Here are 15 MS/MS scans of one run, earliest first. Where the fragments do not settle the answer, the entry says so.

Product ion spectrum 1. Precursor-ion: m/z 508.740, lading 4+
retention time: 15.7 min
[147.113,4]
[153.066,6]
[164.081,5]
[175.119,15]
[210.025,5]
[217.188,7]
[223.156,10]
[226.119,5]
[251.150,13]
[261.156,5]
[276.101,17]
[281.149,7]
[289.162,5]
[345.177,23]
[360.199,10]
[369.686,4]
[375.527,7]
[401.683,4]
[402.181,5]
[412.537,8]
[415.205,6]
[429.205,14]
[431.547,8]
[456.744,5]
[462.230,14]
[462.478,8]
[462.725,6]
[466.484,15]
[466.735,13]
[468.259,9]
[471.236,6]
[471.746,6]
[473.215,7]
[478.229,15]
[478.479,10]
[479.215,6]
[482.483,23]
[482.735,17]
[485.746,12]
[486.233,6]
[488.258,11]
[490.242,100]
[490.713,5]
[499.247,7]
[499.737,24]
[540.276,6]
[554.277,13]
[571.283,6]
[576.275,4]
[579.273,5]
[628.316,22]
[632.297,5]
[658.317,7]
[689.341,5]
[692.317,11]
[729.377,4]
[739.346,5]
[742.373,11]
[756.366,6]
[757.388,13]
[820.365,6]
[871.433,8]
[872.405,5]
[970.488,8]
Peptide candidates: {"HLNSHM(+57.02)NALHQGM(+15.99)QANR": "possible", "HLNSH(+57.02)MNALHQGM(+15.99)QANR": "unlikely", "(+57.02)-HLNSHMNALHQGM(+15.99)QANR": "unlikely"}
Precursor neutral mass: 2030.931 Da
Annotation for the first candidate:
mz,ion
175.119,y(1)
223.156,a(2)
251.150,b(2)
289.162,y(2)
360.199,y(3)
402.181,y(7)-NH3++
471.236,y(4)-NH3
479.215,y(8)++
488.258,y(4)
571.283,y(10)++
628.316,y(6)-CH4SO
632.297,y(16)+++
692.317,y(6)
820.365,y(7)
872.405,b(15)++

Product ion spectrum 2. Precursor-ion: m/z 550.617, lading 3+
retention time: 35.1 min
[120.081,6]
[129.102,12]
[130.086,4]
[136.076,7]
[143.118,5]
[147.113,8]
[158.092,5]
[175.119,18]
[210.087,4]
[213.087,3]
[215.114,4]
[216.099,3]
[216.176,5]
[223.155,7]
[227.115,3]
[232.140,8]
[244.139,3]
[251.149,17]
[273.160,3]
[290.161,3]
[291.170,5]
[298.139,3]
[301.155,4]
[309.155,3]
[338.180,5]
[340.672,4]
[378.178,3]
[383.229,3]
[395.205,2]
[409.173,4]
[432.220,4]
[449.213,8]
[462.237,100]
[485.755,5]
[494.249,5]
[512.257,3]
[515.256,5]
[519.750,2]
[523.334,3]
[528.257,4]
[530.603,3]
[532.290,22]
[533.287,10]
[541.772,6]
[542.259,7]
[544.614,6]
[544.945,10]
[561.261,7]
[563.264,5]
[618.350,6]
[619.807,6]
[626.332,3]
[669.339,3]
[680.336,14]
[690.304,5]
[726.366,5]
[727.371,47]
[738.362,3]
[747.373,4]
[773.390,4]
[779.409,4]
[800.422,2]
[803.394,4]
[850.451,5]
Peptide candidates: {"(+42.01)-RNVLSDSRPASYSR": "probable"}
Monoisotopic mass: 1648.8281 Da
Explained intensity: 51%
Cleavages seen: 8 of 13
Protein: Coronin-1B (Coro1b, Q9WUM3)
Precursor neutral mass: 1648.829 Da
Residues the ladder does not order: S7-R8, P9-S13
Annotation:
mz,ion
136.076,immonium Y
158.092,y(1)-NH3
175.119,y(1)
244.139,y(2)-H2O
340.672,y(6)++
395.205,b(3)-NH3
409.173,internal-ASYS
462.237,y(8)++
485.755,b(8)++
519.750,y(9)++
544.614,precursor-H2O+++
544.945,precursor-NH3+++
563.264,y(10)++
619.807,y(11)++
669.339,y(12)++
680.336,y(6)
726.366,y(13)++
727.371,b(6)
738.362,b(13)++

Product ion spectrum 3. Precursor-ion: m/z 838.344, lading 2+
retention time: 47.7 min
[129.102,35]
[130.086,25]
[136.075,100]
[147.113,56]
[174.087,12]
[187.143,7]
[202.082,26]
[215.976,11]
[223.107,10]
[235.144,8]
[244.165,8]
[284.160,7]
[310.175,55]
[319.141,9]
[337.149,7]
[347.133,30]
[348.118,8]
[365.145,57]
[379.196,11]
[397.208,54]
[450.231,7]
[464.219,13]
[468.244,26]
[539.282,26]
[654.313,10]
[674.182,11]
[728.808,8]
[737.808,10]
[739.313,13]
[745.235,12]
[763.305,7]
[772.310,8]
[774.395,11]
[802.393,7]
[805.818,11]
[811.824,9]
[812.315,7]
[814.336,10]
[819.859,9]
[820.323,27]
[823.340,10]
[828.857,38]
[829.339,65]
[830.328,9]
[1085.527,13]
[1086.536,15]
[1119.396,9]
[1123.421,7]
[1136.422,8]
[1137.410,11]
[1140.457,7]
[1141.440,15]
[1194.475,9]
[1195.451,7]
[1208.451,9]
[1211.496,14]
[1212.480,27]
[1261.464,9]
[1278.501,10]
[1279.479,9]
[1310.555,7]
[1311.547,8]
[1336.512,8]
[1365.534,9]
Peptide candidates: {"NSYVAGQYDDAASYK, carrying an aluminium ion in place of three protons (+23.958 Da) at an undetermined site": "probable"}
Protein: Glucose-6-phosphate 1-dehydrogenase X (G6pdx, Q00612)
Precursor neutral mass: 1674.673 Da
Annotation:
mz,ion
129.102,y(1)-H2O
130.086,y(1)-NH3
136.075,immonium Y
147.113,y(1)
174.087,a(2)
202.082,b(2)
310.175,y(2)
337.149,a(3)
347.133,b(3)-H2O
348.118,b(3)-NH3
365.145,b(3)
379.196,y(3)-H2O
397.208,y(3)
450.231,y(4)-H2O
464.219,b(4)
468.244,y(4)
539.282,y(5)
654.313,y(6)
728.808,y(13)-H2O++
737.808,y(13)++
772.310,y(14)-H2O++
829.339,precursor-H2O++
1119.396,b(10)-H2O
1123.421,y(10)-H2O
1137.410,b(10)
1141.440,y(10)
1194.475,y(11)-H2O
1195.451,y(11)-NH3
1208.451,b(11)
1212.480,y(11)
1261.464,b(12)-H2O
1279.479,b(12)
1311.547,y(12)

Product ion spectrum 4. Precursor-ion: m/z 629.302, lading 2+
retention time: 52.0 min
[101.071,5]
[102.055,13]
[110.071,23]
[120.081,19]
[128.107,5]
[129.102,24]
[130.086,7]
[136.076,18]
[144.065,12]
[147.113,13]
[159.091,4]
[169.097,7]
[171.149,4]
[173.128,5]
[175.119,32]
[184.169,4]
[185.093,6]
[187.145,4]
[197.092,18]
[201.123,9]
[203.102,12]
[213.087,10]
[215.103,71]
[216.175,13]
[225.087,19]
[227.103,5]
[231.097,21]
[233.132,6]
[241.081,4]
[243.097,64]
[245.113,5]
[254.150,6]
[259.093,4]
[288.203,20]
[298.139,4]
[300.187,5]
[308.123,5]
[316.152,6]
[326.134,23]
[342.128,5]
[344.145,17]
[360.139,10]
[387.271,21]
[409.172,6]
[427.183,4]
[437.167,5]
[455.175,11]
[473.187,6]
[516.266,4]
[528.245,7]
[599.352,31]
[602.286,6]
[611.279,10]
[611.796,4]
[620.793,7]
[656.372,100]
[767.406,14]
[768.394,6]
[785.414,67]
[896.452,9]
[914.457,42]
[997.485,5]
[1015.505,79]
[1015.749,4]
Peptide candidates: {"(+42.01)-AETEEGPDVLR": "probable"}
Monoisotopic mass: 1256.5885 Da
Explained intensity: 72%
Cleavages seen: 8 of 10
Protein: Protein transport protein Sec23A (Sec23a, Q01405)
Precursor neutral mass: 1256.589 Da
Residues the ladder does not order: A1-E2, P7-D8
Annotation:
mz,ion
102.055,immonium E
175.119,y(1)
185.093,internal-PD-CO
203.102,internal-ET-CO
213.087,internal-PD
215.103,a(2)
225.087,b(2)-H2O
231.097,internal-ET
241.081,internal-EE-H2O
243.097,b(2)
259.093,internal-EE
288.203,y(2)
316.152,a(3)
326.134,b(3)-H2O
342.128,internal-ETE-H2O
344.145,b(3)
360.139,internal-ETE
387.271,y(3)
455.175,b(4)-H2O
473.187,b(4)
599.352,y(5)
620.793,precursor-NH3++
656.372,y(6)
767.406,y(7)-H2O
768.394,y(7)-NH3
785.414,y(7)
896.452,y(8)-H2O
914.457,y(8)
997.485,y(9)-H2O
1015.505,y(9)

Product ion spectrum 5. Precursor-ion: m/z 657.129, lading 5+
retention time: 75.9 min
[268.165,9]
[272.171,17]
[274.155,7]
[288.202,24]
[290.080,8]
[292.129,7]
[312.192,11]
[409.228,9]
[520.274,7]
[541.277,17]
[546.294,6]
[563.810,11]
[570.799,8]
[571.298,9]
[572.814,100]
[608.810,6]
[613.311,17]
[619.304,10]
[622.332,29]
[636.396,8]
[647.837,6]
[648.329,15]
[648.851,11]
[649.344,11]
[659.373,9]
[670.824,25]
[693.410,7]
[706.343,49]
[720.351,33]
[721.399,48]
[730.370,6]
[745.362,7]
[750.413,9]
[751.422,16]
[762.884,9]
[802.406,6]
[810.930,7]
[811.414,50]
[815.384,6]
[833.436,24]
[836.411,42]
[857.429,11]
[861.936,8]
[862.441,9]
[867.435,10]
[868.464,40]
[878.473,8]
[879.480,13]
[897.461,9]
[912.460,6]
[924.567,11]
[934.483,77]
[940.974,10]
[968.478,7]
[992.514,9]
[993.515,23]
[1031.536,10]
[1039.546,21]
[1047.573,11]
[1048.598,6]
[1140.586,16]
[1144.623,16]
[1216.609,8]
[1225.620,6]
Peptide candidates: no reliable match
Precursor neutral mass: 3280.609 Da

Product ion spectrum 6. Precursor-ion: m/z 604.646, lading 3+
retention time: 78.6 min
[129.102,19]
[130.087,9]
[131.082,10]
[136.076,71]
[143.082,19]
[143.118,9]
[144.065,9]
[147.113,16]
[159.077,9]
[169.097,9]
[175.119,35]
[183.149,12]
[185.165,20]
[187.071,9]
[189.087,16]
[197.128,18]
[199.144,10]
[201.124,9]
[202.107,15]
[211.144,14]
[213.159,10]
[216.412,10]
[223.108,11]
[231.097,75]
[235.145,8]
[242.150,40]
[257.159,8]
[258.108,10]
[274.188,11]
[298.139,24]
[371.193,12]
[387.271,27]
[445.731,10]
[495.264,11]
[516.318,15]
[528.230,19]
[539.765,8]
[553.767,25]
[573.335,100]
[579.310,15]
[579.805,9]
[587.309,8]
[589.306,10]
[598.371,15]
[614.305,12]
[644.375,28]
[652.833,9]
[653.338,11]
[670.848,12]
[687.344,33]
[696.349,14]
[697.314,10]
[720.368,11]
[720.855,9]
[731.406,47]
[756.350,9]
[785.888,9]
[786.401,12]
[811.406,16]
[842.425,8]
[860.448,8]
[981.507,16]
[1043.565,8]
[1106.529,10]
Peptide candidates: {"AAVLQELATHLHPAEPD": "unlikely"}
Precursor neutral mass: 1810.916 Da
Annotation:
mz,ion
143.082,b(2)
231.097,y(2)
242.150,b(3)
528.230,y(5)
785.888,y(14)++

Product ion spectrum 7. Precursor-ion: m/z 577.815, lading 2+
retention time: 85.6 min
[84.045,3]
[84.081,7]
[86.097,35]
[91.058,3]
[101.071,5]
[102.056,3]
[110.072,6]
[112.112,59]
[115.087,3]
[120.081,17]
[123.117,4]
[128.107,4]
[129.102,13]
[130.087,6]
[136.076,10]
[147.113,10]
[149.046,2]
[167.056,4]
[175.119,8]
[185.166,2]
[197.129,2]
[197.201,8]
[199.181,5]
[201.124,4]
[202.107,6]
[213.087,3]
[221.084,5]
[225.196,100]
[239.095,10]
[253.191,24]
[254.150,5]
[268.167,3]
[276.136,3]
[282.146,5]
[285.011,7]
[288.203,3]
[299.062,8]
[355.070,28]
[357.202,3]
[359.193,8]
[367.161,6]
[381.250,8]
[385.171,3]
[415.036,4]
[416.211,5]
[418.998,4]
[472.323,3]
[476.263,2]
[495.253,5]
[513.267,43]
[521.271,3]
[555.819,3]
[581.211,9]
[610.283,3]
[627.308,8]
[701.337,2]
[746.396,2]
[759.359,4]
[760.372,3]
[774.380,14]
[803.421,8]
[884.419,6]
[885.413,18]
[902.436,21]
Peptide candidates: {"(+26.02)-IIQFNPGPDK": "likely"}
Precursor neutral mass: 1153.615 Da
Annotation:
mz,ion
84.045,immonium Q-NH3
84.081,immonium K-NH3
86.097,immonium L/I
101.071,immonium Q
112.112,a(1)
120.081,immonium F
129.102,y(1)-H2O
130.087,y(1)-NH3
147.113,y(1)
213.087,internal-PD
225.196,a(2)
253.191,b(2)
276.136,internal-QF
359.193,y(3)
367.161,internal-PGPD
381.250,b(3)
416.211,y(4)
495.253,y(5)-H2O
513.267,y(5)
610.283,y(6)-NH3
627.308,y(6)
774.380,y(7)
884.419,y(8)-H2O
885.413,y(8)-NH3
902.436,y(8)

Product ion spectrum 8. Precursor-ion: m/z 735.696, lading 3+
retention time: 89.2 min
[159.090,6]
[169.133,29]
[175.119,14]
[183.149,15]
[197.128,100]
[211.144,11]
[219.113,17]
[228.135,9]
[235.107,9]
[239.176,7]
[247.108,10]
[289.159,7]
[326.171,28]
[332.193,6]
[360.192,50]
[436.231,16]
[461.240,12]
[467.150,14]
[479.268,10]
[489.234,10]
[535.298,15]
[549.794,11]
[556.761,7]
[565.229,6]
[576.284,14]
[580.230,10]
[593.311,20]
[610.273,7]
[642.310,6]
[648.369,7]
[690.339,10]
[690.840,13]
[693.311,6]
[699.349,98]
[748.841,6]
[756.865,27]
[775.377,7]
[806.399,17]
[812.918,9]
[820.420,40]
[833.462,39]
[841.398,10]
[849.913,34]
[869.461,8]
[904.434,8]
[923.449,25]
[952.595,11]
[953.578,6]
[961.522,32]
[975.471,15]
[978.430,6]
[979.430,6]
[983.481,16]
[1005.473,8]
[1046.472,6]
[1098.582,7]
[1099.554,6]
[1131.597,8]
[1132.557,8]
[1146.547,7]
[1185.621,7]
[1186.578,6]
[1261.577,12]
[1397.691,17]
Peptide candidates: {"(+26.02)-LGYFSVDPDSHQGQIVFNR": "probable"}
Monoisotopic mass: 2204.0651 Da
Explained intensity: 62%
Cleavages seen: 14 of 18
Protein: Glutamine--tRNA ligase (Qars1, Q8BML9)
Precursor neutral mass: 2204.066 Da
Residues the ladder does not order: L1-G2, P8-D9, G13-I15
Annotation:
mz,ion
169.133,a(2)
175.119,y(1)
197.128,b(2)
235.107,internal-FS
289.159,y(2)
332.193,a(3)
360.192,b(3)
436.231,y(3)
535.298,y(4)
549.794,y(9)++
576.284,b(5)-H2O
593.311,y(10)++
642.310,y(11)-NH3++
690.339,y(12)-H2O++
690.840,y(12)-NH3++
699.349,y(12)++
756.865,y(13)++
806.399,y(14)++
833.462,y(7)
841.398,y(15)-NH3++
849.913,y(15)++
923.449,y(16)++
961.522,y(8)
1098.582,y(9)
1185.621,y(10)
1397.691,y(12)

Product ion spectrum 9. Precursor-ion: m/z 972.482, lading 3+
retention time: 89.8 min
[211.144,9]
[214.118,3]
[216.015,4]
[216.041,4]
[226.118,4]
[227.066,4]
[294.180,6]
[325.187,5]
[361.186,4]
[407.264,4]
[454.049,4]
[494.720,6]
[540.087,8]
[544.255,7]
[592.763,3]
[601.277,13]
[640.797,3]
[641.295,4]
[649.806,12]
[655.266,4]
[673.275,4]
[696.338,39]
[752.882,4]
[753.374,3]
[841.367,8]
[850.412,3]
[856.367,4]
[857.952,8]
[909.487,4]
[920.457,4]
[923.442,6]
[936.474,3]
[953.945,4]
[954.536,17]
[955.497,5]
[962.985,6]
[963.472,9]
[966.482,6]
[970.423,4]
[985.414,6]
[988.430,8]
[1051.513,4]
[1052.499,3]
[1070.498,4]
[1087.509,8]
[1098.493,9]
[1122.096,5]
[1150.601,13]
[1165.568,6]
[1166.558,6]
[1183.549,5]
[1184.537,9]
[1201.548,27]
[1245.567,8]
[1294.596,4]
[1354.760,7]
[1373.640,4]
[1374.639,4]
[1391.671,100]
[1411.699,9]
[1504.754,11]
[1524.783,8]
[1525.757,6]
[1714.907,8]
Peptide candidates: {"(+42.01)-DSENKGPAFVNPLIPENKEEEELFK": "likely"}
Precursor neutral mass: 2914.424 Da
Annotation:
mz,ion
211.144,internal-PL
214.118,internal-VN
226.118,internal-GPA
227.066,b(2)-H2O
294.180,y(2)
325.187,internal-NPL
361.186,internal-FVN
407.264,y(3)
494.720,b(9)++
544.255,b(10)++
592.763,b(11)-NH3++
601.277,b(11)++
640.797,b(12)-H2O++
641.295,b(12)-NH3++
649.806,b(12)++
655.266,b(6)-H2O
673.275,b(6)
696.338,y(11)++
752.882,y(12)++
841.367,b(8)
857.952,y(14)++
923.442,y(7)
955.497,y(16)-H2O++
966.482,precursor-H2O+++
970.423,b(9)-H2O
988.430,b(9)
1051.513,y(8)
1070.498,b(10)-NH3
1087.509,b(10)
1122.096,y(19)++
1150.601,y(20)++
1165.568,y(9)
1183.549,b(11)-H2O
1184.537,b(11)-NH3
1201.548,b(11)
1294.596,y(10)
1373.640,y(11)-H2O
1374.639,y(11)-NH3
1391.671,y(11)
1411.699,b(13)
1504.754,y(12)
1524.783,b(14)
1714.907,y(14)

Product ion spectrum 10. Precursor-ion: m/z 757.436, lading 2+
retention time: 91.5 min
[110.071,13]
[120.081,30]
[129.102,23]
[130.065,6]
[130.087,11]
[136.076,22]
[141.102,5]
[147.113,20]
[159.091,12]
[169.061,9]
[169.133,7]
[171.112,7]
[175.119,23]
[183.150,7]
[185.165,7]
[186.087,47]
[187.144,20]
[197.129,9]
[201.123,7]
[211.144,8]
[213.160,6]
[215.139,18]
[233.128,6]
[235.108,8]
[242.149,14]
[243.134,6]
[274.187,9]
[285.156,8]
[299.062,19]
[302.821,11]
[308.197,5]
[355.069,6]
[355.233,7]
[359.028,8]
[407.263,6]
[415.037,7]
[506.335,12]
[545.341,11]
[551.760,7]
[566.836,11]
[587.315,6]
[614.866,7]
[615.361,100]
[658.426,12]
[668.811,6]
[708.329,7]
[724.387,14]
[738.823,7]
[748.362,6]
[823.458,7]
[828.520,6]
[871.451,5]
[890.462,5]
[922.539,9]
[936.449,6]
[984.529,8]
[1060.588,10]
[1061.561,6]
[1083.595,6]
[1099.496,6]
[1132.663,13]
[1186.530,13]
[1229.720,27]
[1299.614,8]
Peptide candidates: {"GQVPPLVTTN(+0.98)FLVK": "probable"}
Monoisotopic mass: 1512.8552 Da
Explained intensity: 42%
Cleavages seen: 6 of 13
Protein: SEC24 homolog C, COPII coat complex component (Sec24c, G3X972)
Precursor neutral mass: 1512.857 Da
Residues the ladder does not order: G1-Q2, P5-V7, T8-N10, F11-V13
Annotation:
mz,ion
120.081,immonium F
129.102,y(1)-H2O
130.087,y(1)-NH3
147.113,y(1)
169.061,b(2)-NH3
186.087,b(2)
285.156,b(3)
308.197,internal-PPL
407.263,internal-VPPL
506.335,y(4)
566.836,y(10)++
615.361,y(11)++
823.458,y(7)
1132.663,y(10)
1229.720,y(11)

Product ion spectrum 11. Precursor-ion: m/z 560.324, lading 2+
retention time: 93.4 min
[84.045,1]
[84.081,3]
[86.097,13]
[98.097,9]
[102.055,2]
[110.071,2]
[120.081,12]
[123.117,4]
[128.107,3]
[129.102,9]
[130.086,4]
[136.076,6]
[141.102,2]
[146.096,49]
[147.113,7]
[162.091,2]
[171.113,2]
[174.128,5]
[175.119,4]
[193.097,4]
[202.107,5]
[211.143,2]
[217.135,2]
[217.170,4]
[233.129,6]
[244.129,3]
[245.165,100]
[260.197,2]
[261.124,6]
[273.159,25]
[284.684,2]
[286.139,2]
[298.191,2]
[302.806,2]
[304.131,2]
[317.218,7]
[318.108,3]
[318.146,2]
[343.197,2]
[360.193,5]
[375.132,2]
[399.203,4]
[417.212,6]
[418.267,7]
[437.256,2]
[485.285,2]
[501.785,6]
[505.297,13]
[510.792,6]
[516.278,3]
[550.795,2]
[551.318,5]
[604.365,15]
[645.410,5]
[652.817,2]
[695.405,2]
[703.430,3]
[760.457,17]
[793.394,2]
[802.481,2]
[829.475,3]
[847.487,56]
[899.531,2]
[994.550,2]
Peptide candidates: {"(+26.02)-VFSGVVSTGLK": "probable"}
Monoisotopic mass: 1118.6336 Da
Explained intensity: 68%
Cleavages seen: 10 of 10
Protein: Elongation factor 2 (Eef2, P58252)
Precursor neutral mass: 1118.633 Da
Residues the ladder does not order: none
Annotation:
mz,ion
84.081,immonium K-NH3
86.097,immonium L/I
98.097,a(1)
120.081,immonium F
129.102,y(1)-H2O
130.086,y(1)-NH3
147.113,y(1)
171.113,internal-GL
244.129,internal-SGV
245.165,a(2)
260.197,y(2)
273.159,b(2)
317.218,y(3)
343.197,internal-SGVV
360.193,b(3)
399.203,b(4)-H2O
417.212,b(4)
418.267,y(4)
505.297,y(5)
516.278,b(5)
551.318,precursor-H2O++
604.365,y(6)
703.430,y(7)
760.457,y(8)
829.475,y(9)-H2O
847.487,y(9)
994.550,y(10)

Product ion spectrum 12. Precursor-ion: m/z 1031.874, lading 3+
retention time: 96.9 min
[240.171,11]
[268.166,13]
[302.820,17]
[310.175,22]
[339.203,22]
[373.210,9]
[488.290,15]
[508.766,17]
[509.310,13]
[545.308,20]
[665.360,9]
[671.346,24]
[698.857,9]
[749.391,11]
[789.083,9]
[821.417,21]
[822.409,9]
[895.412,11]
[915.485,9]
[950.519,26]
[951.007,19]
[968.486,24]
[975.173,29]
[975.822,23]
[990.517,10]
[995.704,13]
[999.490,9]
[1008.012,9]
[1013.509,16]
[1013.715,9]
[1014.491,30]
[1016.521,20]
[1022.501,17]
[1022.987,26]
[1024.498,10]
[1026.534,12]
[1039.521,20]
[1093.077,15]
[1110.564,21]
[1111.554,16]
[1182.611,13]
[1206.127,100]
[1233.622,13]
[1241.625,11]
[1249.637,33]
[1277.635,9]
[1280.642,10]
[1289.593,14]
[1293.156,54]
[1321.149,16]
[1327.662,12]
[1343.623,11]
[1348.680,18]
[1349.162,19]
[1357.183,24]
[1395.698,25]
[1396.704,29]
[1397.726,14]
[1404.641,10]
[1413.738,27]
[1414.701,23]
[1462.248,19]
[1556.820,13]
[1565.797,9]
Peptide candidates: {"(+57.02)-LPLQSSPEGLDAAFIGVPLDTGTSNRPGAR": "unlikely"}
Precursor neutral mass: 3092.600 Da
Annotation:
mz,ion
240.171,a(2)
268.166,b(2)
339.203,internal-PLQ
508.766,y(10)++
509.310,b(4)
665.360,b(6)-H2O
671.346,y(13)++
749.391,y(15)++
915.485,y(9)
950.519,y(19)++
975.173,y(29)+++
999.490,y(10)-NH3
1008.012,y(20)++
1016.521,y(10)
1093.077,y(22)++
1206.127,y(24)++
1249.637,y(25)++
1293.156,y(26)++
1348.680,y(27)-NH3++
1357.183,y(27)++
1413.738,y(28)++
1462.248,y(29)++

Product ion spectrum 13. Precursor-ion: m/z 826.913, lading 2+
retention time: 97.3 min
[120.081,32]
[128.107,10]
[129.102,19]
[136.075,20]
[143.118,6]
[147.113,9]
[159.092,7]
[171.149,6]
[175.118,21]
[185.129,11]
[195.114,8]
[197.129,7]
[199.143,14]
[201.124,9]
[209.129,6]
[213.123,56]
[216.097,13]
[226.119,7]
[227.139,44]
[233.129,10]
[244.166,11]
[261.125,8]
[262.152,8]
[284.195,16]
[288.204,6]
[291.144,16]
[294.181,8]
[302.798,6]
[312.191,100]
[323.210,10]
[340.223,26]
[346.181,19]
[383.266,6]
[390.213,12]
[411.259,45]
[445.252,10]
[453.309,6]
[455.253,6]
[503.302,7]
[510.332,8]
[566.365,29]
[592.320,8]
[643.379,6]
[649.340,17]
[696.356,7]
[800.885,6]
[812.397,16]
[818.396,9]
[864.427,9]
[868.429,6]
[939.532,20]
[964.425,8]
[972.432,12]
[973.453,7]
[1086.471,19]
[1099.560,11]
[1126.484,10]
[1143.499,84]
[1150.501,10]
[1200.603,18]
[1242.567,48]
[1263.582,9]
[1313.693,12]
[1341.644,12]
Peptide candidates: {"(+42.01)-IGVVVGNC(+57.02)YGFVGNR": "probable"}
Monoisotopic mass: 1651.8141 Da
Explained intensity: 59%
Cleavages seen: 12 of 14
Protein: Peroxisomal bifunctional enzyme (Ehhadh, Q9DBM2)
Precursor neutral mass: 1651.811 Da
Residues the ladder does not order: I1-G2, G13-N14
Annotation:
mz,ion
120.081,immonium F
128.107,a(1)
136.075,immonium Y
171.149,internal-VV-CO
175.118,y(1)
185.129,a(2)
195.114,b(2)-H2O
199.143,internal-VV
213.123,b(2)
284.195,a(3)
294.181,b(3)-H2O
312.191,b(3)
346.181,y(3)
383.266,a(4)
411.259,b(4)
445.252,y(4)
510.332,b(5)
592.320,y(5)
649.340,y(6)
812.397,y(7)
818.396,precursor-NH3++
972.432,y(8)
1086.471,y(9)
1143.499,y(10)
1242.567,y(11)
1341.644,y(12)

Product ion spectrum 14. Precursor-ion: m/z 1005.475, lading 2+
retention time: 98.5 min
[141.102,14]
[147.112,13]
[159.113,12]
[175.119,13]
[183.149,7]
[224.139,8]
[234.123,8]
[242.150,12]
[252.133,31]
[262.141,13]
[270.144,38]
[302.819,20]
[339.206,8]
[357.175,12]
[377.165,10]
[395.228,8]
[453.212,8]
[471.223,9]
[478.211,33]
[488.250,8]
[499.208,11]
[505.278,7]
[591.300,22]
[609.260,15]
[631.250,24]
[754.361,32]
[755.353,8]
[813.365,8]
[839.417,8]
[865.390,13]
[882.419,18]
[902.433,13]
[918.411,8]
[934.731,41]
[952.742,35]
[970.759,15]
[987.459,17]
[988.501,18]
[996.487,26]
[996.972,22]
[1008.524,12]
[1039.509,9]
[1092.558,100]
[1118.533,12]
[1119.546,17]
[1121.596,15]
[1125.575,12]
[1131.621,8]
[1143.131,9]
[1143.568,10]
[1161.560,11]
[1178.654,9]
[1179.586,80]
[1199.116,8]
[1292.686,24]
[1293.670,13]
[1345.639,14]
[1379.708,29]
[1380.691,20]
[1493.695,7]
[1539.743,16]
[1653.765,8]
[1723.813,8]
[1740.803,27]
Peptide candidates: {"(+42.01)-VQSNC(+57.02)SLSPIQYLTDDK": "probable"}
Monoisotopic mass: 2008.9412 Da
Explained intensity: 58%
Cleavages seen: 14 of 16
Protein: von Willebrand factor A domain-containing protein 5A (Vwa5a, Q99KC8)
Precursor neutral mass: 2008.935 Da
Residues the ladder does not order: V1-Q2, P9-I10
Annotation:
mz,ion
147.112,y(1)
242.150,a(2)
252.133,b(2)-H2O
262.141,y(2)
270.144,b(2)
357.175,b(3)
377.165,y(3)
453.212,b(4)-H2O
471.223,b(4)
478.211,y(4)
591.300,y(5)
631.250,b(5)
754.361,y(6)
813.365,b(7)-H2O
865.390,y(7)-NH3
882.419,y(7)
918.411,b(8)
996.487,precursor-H2O++
996.972,precursor-NH3++
1092.558,y(9)
1161.560,y(10)-H2O
1179.586,y(10)
1292.686,y(11)
1379.708,y(12)
1539.743,y(13)
1653.765,y(14)
1723.813,y(15)-NH3
1740.803,y(15)

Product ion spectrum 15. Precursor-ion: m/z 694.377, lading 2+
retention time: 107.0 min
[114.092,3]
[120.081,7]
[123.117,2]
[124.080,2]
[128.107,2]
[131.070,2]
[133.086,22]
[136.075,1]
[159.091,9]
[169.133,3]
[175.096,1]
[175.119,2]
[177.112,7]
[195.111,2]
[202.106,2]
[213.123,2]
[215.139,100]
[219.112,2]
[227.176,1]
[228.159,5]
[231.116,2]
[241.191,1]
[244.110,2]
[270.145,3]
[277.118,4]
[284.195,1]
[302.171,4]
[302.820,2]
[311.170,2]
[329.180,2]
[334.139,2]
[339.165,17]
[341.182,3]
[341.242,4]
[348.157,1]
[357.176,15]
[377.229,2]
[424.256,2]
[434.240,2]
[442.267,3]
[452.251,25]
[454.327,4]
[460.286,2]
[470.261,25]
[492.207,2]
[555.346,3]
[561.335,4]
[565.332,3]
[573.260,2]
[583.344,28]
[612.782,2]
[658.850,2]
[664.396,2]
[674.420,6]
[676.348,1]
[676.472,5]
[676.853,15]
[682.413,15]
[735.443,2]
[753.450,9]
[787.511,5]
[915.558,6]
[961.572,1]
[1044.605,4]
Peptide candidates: {"(+42.01)-LGGSLIVAFEGSPV": "probable"}
Monoisotopic mass: 1386.7395 Da
Explained intensity: 67%
Cleavages seen: 9 of 13
Protein: Destrin (Dstn, Q9R0P5)
Precursor neutral mass: 1386.739 Da
Residues the ladder does not order: L1-G2, F9-G11, P13-V14
Annotation:
mz,ion
120.081,immonium F
128.107,a(1)
195.111,b(2)-H2O
213.123,b(2)
215.139,y(2)
219.112,internal-AF
227.176,internal-LI
270.145,b(3)
277.118,internal-FE
284.195,internal-IVA
302.171,y(3)
329.180,a(4)
334.139,internal-FEG
339.165,b(4)-H2O
341.182,y(4)-H2O
348.157,internal-AFE
357.176,b(4)
442.267,a(5)
452.251,b(5)-H2O
470.261,b(5)
555.346,a(6)
565.332,b(6)-H2O
583.344,b(6)
664.396,b(7)-H2O
682.413,b(7)
735.443,b(8)-H2O
753.450,b(8)

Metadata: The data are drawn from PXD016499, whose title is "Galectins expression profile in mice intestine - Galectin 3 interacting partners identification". The sample was obtained from Mus musculus. Experimental condition: strain: C57BL/6; material: jejunum enterocytes. The protease used was trypsin. Fragmentation method: HCD.